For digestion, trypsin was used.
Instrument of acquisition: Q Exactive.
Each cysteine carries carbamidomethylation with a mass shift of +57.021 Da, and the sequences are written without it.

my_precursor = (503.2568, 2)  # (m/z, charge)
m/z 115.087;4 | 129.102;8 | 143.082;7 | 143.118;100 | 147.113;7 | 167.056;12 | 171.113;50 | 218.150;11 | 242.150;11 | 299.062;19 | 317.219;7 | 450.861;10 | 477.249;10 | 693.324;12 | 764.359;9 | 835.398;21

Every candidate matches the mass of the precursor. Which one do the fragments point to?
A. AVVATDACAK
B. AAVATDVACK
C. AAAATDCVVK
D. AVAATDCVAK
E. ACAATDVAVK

Select D (AVAATDCVAK). b and y ions matched in the spectrum: 4 for A, 6 for B, 2 for C, 9 for D and 2 for E.

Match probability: 0.99
Ion assignments:
115.09: internal-AA-CO
129.10: y1-H2O
143.08: internal-AA
143.12: a2
147.11: y1
171.11: b2
218.15: y2
242.15: b3
317.22: y3
477.25: y4
693.32: y6
764.36: y7
835.40: y8